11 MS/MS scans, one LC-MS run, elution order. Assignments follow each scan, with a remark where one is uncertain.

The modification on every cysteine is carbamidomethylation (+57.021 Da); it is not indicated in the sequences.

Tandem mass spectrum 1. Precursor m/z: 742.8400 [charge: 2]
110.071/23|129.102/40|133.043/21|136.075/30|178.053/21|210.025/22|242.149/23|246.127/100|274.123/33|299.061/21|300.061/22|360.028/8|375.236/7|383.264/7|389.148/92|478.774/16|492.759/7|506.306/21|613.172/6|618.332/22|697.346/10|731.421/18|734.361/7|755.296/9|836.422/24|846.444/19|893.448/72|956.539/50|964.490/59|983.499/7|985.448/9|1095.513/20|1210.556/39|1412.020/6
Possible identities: {"CLDMAGGTGDIAFR isolated at M+1": "90%"}
Calculated mass: 1482.6595 Da | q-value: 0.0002
Peak identities: {"246.127": "a2", "389.148": "b3", "893.448": "y9", "964.490": "y10", "1210.556": "y12", "274.123": "b2", "836.422": "y8", "133.043": "a1", "506.306": "y4", "1095.513": "y11"}

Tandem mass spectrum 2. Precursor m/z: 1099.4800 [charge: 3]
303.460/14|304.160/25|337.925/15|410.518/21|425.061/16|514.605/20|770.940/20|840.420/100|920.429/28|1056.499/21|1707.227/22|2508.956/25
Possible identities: {"KLDVDSFDPEQYDENDETVDTPGLGPDER isolated at M+1": "30%", "KLDVDSFDPEQYDEN(deam)DETVDTPGLGPDER": "25%", "KLDVDSFDPEQ(deam)YDENDETVDTPGLGPDER": "5%"}
Peak identities (top candidate): {"840.420": "y8", "920.429": "b8", "304.160": "y2", "1056.499": "y10"}

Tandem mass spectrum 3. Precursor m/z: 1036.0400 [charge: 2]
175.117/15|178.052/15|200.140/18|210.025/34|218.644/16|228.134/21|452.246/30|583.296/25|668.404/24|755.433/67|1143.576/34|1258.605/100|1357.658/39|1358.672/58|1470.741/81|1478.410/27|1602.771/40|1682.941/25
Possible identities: {"QVIGAMLVDECVSPSPLVR isolated at M+1": "90%"}
Calculated mass: 2069.0649 Da | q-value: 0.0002
Peak identities: {"1258.605": "y11", "1470.741": "y13", "755.433": "y7", "1358.672": "y12 isotope", "1357.658": "y12", "1143.576": "y10", "452.246": "b5-NH3", "583.296": "b6-NH3", "668.404": "y6", "228.134": "b2", "200.140": "a2", "175.117": "y1"}

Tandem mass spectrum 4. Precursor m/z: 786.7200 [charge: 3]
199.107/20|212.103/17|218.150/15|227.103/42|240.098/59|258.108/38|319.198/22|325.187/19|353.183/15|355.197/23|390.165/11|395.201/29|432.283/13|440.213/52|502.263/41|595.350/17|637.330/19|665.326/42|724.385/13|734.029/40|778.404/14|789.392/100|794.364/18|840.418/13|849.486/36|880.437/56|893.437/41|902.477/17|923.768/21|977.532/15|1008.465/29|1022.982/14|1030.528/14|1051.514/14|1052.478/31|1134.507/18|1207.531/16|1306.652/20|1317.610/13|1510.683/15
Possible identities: {"SAPGGIDPQEVFEQLPEEMRK isolated at M+1": "90%"}
Calculated mass: 2356.1369 Da | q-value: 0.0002
Peak identities: {"789.392": "y6", "880.437": "y14 2+", "440.213": "int. PGGID", "395.201": "y6 2+", "1306.652": "y10", "325.187": "int. PGGI", "212.103": "int. PGG", "902.477": "y7", "1030.528": "y8", "1051.514": "b11"}

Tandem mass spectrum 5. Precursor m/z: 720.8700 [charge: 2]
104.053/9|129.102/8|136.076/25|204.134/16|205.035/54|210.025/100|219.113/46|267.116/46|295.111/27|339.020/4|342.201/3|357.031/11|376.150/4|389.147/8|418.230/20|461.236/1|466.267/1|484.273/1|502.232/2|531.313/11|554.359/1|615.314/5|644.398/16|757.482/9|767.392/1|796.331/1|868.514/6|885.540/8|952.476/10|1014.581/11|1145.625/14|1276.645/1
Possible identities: {"YMMEQILIDVGK isolated at M+1": "99%"}
Calculated mass: 1438.7200 Da | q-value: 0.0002
Peak identities: {"267.116": "a2", "295.111": "b2", "136.076": "imm. Y", "418.230": "y4", "644.398": "y6", "204.134": "y2", "1145.625": "y10", "531.313": "y5", "1014.581": "y9", "757.482": "y7", "104.053": "imm. M", "129.102": "y1-H2O", "885.540": "y8", "389.147": "int. MEQ", "868.514": "y8-NH3", "342.201": "int. LID", "502.232": "int. MEQI", "796.331": "b6", "484.273": "int. EQIL"}

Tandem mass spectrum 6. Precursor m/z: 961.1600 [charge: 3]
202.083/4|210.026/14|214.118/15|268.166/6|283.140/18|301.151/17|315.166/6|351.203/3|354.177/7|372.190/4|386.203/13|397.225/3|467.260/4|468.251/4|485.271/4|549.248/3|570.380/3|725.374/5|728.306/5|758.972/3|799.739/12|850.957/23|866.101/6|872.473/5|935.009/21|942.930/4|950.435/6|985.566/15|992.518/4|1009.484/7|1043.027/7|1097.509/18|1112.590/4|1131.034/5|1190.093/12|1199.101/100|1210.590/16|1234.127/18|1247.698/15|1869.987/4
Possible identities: {"VNSIAPGIIQTDFSQVLFSDESEKQK isolated at M+1": "55%", "VNSIAPGIIQ(deam)TDFSQVLFSDESEKQK": "15%", "VNSIAPGIIQTDFSQ(deam)VLFSDESEKQK": "15%"}
Peak identities (top candidate): {"1234.127": "y22 2+", "1097.509": "y9", "283.140": "b3-H2O", "301.151": "b3", "1210.590": "y10", "214.118": "b2", "386.203": "int. EKQ", "1190.093": "y21-NH3 2+", "950.435": "y8", "315.166": "int. NSI", "268.166": "int. PGI", "485.271": "b5", "468.251": "b5-NH3", "467.260": "b5-H2O"}

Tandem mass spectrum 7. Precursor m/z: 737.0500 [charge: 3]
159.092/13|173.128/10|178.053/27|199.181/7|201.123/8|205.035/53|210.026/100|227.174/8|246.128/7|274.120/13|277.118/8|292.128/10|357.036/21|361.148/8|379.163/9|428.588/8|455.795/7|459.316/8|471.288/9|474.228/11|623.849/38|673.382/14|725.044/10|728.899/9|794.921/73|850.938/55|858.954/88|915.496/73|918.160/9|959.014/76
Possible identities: {"SGFSLQDQVGFADRIEAVLR isolated at M+1": "90%"}
Calculated mass: 2207.1335 Da | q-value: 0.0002
Peak identities: {"858.954": "y15 2+", "959.014": "y17 2+", "794.921": "y14 2+", "915.496": "y16 2+", "623.849": "y11 2+", "673.382": "y12 2+", "274.120": "b3-H2O", "474.228": "b5-H2O", "292.128": "b3", "173.128": "int. SL-CO", "728.899": "y13-NH3 2+", "379.163": "b4", "201.123": "int. SL", "361.148": "b4-H2O"}

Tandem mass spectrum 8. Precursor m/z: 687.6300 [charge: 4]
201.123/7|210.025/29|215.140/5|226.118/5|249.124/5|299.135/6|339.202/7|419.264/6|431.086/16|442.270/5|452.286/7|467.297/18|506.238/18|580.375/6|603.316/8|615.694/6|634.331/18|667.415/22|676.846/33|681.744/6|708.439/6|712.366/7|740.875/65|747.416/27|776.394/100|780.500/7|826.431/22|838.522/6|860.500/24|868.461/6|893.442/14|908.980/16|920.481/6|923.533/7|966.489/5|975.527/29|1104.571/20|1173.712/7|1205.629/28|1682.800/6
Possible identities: {"TVKPGALIGASTVAGAFTEDIIKEMAR isolated at M+1": "99%"}
Calculated mass: 2745.4735 Da | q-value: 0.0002
Peak identities: {"776.394": "y14 2+", "740.875": "y13 2+", "676.846": "y11 2+", "975.527": "y8", "747.416": "y6", "860.500": "y7", "667.415": "b7", "1104.571": "y9", "634.331": "y5", "506.238": "y4", "603.316": "y10 2+", "712.366": "y12 2+", "201.123": "b2", "339.202": "int. PGAL", "780.500": "b8", "452.286": "int. PGALI", "419.264": "b9 2+", "226.118": "int. PGA", "249.124": "int. FT"}

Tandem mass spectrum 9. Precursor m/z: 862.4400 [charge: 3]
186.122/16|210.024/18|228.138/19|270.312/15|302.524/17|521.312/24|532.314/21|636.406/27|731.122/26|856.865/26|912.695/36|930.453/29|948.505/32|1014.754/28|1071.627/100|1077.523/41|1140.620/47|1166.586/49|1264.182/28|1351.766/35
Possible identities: {"KANDYVAVSEVIESMADLQQFVK isolated at M+1": "60%"}
Peak identities: {"1166.586": "y10", "1077.523": "b10", "948.505": "y8", "930.453": "b9-H2O", "521.312": "y4"}

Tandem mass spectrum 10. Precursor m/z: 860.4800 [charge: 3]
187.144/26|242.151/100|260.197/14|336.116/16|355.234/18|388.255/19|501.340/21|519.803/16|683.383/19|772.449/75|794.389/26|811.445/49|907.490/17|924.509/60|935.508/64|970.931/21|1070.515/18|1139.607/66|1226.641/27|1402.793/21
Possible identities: {"IQILNDNIILTTSGFYGDVLQLK isolated at M+1": "99%"}
Calculated mass: 2577.4054 Da | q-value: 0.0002
Peak identities: {"242.151": "b2", "772.449": "y7", "1139.607": "y10", "935.508": "y8", "924.509": "b8", "1226.641": "y11", "501.340": "y4", "388.255": "y3", "355.234": "b3", "907.490": "b8-NH3", "336.116": "int. YGD", "260.197": "y2"}

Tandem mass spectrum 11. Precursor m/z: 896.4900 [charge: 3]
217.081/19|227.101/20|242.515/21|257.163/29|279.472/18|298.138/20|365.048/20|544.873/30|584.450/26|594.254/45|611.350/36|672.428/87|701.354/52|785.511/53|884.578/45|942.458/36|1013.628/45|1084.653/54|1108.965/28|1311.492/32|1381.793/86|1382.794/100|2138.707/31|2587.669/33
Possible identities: {"NKLSPAPFYADTPEAAEVLLADLLK isolated at M+1": "90%"}
Calculated mass: 2685.4265 Da | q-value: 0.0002
Peak identities: {"1382.794": "y13 isotope", "672.428": "y6", "1381.793": "y13", "1084.653": "y10", "785.511": "y7", "594.254": "int. PFYAD", "1013.628": "y9", "884.578": "y8", "942.458": "b18-H2O 2+", "611.350": "b6", "298.138": "int. PEA", "227.101": "int. PE", "217.081": "int. DT"}

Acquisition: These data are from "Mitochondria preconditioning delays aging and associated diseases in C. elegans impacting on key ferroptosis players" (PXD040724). The sample was sourced from Caenorhabditis elegans. About 4000 worms per sample lysed with a TissueLyser II, in-solution tryptic digestion, micro-SPE clean-up, LC-MS/MS on a Q Exactive. Experimental condition: material: whole worms; extract: tryptic digest of worm lysate. Enzyme used for proteolysis: trypsin. Note that the instrument was Q Exactive.